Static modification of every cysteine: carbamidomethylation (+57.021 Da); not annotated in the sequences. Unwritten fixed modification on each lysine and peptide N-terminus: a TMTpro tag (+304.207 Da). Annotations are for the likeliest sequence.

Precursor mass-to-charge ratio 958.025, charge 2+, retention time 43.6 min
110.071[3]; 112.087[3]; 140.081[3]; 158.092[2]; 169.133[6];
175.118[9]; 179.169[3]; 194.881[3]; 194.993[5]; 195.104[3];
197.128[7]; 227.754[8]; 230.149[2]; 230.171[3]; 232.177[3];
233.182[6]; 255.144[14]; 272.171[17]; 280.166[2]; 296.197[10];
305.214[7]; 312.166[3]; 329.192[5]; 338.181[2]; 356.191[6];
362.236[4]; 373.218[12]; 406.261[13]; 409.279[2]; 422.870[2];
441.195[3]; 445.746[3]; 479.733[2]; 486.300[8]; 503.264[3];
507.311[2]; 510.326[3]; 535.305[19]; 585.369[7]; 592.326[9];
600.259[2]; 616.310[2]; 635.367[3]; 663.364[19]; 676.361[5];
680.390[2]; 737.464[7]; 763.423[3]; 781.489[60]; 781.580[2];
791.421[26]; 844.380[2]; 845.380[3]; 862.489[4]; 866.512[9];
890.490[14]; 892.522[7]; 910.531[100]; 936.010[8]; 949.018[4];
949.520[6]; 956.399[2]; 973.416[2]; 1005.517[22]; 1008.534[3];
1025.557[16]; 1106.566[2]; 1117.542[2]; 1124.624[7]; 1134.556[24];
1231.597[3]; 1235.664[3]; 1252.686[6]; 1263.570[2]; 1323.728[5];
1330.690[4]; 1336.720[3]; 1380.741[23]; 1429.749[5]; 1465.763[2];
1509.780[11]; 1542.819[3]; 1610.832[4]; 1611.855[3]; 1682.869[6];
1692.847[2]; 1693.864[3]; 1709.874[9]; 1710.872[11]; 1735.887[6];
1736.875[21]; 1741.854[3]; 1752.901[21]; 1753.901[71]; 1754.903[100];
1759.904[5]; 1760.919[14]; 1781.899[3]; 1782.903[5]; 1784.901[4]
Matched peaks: 175.12 y1 +R, 272.17 y2 +P, 373.22 y3 +T, 486.30 y4 +I, 585.37 y5 +V, 781.49 y7 +PV, 910.53 y8 +E, 1025.56 y9 +D, 1124.62 y10 +V, 1252.69 y11 +Q, 1323.73 y12 +A, 1380.74 y13 +G, 1509.78 y14 +E, 406.26 b1 +T, 535.31 b2 +E, 592.33 b3 +G, 663.36 b4 +A, 791.42 b5 +Q, 890.49 b6 +V, 1005.52 b7 +D, 1134.56 b8 +E, 1231.60 b9 +P, 1330.69 b10 +V, 1429.75 b11 +V, 1542.82 b12 +I, 158.09 y1-NH3, 255.14 y2-NH3, 356.19 y3-NH3, 892.52 y8-H2O, 1008.53 y9-NH3, 1235.66 y11-NH3, 1117.54 b8-NH3, 507.31 a2, 635.37 a4, 763.42 a5, 862.49 a6, 1106.57 a8, 949.02 prec-H2O(2+), 949.52 prec-NH3(2+), 169.13 int. PV-CO, 197.13 int. PV, 296.20 int. PVV, 409.28 int. PVVI, 441.20 int. VDEP, 510.33 int. PVVIT, 112.09 R-NH3 immonium, 305.21 intact tag
Peptide call: TEGAQVDEPVVITPR
Conf.: secure
PTMs: only the fixed ones | Molecular formula: C77[13C]7H140N20[15N]2O28 | Theoretical neutral mass: 1914.0383 Da | Protein's organism: Homo sapiens | Observed mass: 1914.035 Da

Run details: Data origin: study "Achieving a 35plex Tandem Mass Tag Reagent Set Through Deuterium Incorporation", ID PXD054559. The sample was obtained from Homo sapiens. Sample details: material: cells. Protease used: trypsin. Dissociation method: HCD.